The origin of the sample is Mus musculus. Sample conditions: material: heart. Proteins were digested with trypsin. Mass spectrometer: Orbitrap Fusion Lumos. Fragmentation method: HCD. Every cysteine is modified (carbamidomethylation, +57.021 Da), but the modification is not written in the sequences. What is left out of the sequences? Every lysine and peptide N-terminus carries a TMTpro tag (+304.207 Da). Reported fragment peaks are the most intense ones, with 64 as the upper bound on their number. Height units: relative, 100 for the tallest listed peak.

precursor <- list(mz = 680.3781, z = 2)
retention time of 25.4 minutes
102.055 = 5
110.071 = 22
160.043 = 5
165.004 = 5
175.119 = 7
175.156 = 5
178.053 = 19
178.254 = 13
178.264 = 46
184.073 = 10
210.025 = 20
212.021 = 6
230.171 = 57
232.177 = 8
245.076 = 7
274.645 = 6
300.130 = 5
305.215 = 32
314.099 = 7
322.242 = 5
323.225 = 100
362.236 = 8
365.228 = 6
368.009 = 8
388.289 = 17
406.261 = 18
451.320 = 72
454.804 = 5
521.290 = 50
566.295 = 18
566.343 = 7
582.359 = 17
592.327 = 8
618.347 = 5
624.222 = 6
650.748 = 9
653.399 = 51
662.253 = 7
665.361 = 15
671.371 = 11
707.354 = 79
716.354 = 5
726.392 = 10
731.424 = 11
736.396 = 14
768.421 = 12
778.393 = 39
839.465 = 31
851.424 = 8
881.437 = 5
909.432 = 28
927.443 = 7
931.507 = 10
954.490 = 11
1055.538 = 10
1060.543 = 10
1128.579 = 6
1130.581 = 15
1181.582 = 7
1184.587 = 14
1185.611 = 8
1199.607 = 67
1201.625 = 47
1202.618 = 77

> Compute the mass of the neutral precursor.
It is 1358.742 Da, since (m/z − 1.00728) × 2 gives that value.

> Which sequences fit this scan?
TDADAMK
Confidence in the match: near certain

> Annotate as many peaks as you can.
305.215 = whole tag, 406.261 = b1, 451.320 = y1, 521.290 = b2, 582.359 = y2, 592.327 = b3, 653.399 = y3, 671.371 = precursor-H2O²⁺, 707.354 = b4, 768.421 = y4, 778.393 = b5, 839.465 = y5, 881.437 = a6, 909.432 = b6, 954.490 = y6